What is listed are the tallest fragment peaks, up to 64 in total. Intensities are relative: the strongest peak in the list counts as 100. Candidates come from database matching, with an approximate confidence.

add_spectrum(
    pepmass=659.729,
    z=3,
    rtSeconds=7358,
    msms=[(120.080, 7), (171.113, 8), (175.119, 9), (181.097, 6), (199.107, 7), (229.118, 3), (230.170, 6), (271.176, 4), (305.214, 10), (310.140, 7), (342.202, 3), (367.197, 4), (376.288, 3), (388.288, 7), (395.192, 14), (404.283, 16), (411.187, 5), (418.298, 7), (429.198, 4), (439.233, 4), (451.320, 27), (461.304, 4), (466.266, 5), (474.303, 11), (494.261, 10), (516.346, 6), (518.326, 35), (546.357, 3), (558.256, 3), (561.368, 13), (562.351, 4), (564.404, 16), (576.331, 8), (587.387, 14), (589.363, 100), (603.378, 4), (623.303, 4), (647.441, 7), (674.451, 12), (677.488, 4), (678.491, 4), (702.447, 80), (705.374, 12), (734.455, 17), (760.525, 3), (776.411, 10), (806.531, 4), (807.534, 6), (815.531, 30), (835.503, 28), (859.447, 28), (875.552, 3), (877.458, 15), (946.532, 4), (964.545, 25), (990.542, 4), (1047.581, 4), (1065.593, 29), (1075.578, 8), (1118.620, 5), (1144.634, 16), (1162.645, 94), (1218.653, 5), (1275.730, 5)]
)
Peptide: [TMTpro]-VNALLPTETFISVIR
ID confidence: almost certain
Calculated monoisotopic mass: 1976.1631 Da; Matched intensity: 69%; Bond coverage: 12 of 14; From protein: HEAT repeat-containing protein 1 (Heatr1, G3X9B1); Position in protein: 1590-1604; Precursor neutral mass: 1976.165 Da
Ion assignments: imm. F (120.080); int PT-CO (171.113); y1 (175.119); int PT-H2O (181.097); int PT (199.107); y2-NH3 (271.176); cleaved tag (305.214); a1 (376.288); b1 (404.283); int PTET (429.198); y4 (474.303); b2 (518.326); a3 (561.368); y5 (587.387); b3 (589.363); a4 (674.451); b4 (702.447); y6 (734.455); b5 (815.531); y7 (835.503); y8-H2O (946.532); y8 (964.545); y9-H2O (1047.581); y9 (1065.593); y10-H2O (1144.634); y10 (1162.645); y11 (1275.730)

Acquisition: The specimen is from Mus musculus. The sample: material: chondrocytes; extract: total protein (unenriched); fraction: 07. Digestion enzyme: trypsin. The mass spectrometer used for acquisition was Orbitrap Fusion Lumos.